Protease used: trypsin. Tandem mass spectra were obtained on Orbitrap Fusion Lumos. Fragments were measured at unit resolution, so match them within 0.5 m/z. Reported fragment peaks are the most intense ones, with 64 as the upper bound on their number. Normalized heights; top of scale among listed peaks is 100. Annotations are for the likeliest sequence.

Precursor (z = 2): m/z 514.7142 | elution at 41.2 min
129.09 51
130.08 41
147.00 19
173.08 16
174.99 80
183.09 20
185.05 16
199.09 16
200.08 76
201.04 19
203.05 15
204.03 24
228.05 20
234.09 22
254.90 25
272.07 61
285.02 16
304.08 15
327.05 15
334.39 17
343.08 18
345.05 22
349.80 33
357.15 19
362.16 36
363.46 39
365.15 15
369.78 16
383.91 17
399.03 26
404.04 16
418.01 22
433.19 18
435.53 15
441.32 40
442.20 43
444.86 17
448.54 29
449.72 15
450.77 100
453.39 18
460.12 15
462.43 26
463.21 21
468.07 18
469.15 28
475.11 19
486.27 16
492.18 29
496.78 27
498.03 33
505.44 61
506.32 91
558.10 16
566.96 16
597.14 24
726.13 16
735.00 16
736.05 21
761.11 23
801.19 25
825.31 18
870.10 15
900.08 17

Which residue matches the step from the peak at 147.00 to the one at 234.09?
They sit 87.09 apart, and that matches serine (S) (residue mass 87.03).

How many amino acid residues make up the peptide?
The peptide has 9 residues.

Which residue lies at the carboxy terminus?
That is lysine (K).

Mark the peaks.
147.00 (y1 +K), 234.09 (y2 +S), 363.46 (y3 +E), 597.14 (y5 +M(ox)S), 450.77 (y8²⁺ +ESS), 345.05 (b3 +QES), 129.09 (y1-H2O), 433.19 (y4-NH3), 327.05 (b3-H2O), 505.44 (parent-H2O²⁺)

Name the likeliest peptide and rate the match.
QESSM(ox)SESK (firm, 98%)

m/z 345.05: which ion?
Peak at m/z 345.05, assigned b3: the first 3 residues (QES), charge 1+.